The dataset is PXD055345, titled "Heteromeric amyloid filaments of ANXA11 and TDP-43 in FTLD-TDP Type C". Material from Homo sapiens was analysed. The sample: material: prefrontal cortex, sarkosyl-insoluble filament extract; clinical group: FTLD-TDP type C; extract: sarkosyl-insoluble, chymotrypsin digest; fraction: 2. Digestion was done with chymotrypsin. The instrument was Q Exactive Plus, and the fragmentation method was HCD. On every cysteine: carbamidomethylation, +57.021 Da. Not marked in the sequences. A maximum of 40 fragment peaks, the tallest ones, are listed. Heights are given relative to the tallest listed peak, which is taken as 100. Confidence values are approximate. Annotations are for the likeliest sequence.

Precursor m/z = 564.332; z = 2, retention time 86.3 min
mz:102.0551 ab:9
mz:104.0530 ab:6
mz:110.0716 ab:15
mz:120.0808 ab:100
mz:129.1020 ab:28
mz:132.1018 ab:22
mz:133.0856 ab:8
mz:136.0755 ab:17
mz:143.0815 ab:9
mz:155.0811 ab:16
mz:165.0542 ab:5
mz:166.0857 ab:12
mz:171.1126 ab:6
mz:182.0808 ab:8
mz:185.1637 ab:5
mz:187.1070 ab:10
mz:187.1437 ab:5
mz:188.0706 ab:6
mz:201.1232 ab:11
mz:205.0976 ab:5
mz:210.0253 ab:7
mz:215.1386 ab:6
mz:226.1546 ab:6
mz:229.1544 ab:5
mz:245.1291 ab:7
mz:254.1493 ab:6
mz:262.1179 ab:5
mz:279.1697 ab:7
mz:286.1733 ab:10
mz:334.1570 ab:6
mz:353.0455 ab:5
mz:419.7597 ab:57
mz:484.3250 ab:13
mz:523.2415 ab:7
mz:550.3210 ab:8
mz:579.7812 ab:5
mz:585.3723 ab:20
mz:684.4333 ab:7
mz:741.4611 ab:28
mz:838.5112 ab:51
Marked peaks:
132.10 → y1 +L
484.33 → y4 +PRV
585.37 → y5 +T
684.43 → y6 +V
741.46 → y7 +G
838.51 → y8 +P
419.76 → y8++
143.08 → b2 +AA
155.08 → int PG
201.12 → int VT
245.13 → int FP
254.15 → int PGV
120.08 → imm(F)
Matches:
#1 AAFPGVTPRVL	0.99
PTMs: none; Formula: C53H86N14O13; Monoisotopic mass: 1126.6499 Da; Share of listed intensity explained: 61%; Bonds covered: 7 of 10; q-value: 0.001; Protein's organism: Homo sapiens; Order not shown by the fragments: P8-V10